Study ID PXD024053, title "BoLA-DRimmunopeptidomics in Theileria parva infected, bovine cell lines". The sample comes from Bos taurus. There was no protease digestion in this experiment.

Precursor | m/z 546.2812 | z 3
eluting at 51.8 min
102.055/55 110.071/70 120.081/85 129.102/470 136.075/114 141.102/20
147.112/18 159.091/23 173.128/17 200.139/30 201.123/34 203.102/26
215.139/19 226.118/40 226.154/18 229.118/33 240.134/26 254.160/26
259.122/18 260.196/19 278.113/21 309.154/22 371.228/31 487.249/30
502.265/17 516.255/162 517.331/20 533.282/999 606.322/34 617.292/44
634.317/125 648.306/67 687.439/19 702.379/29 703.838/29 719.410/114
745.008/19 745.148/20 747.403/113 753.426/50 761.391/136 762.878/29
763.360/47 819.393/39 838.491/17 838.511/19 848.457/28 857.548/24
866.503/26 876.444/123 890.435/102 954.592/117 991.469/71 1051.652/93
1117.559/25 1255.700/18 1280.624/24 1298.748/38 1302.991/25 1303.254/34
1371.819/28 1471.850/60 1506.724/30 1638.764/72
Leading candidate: IDKYNIELDPRFN
Estimated probability: 0.99
Lower-ranked matches: nothing close
Calculated monoisotopic mass: 1635.8257 Da
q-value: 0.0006
From protein: Casein kinase II subunit alpha (CSNK2A1, P68399)
Position in protein: 258-270
Taxon: Bos taurus
Neutral mass: 1635.822 Da
Peak labels: 533.282 y_4, 516.255 y_4-NH3, 761.391 y_6, 634.317 b_5, 876.444 b_7, 136.075 immonium Y, 719.410 a_6, 747.403 b_6, 890.435 y_7, 120.081 immonium F, 648.306 y_5, 102.055 immonium E, 617.292 b_5-NH3, 606.322 a_5, 201.123 a_2, 229.118 b_2, 1506.724 y_12-NH3, 254.160 int PR, 1117.559 y_9, 1280.624 y_10, 278.113 int YN, 502.265 y_8++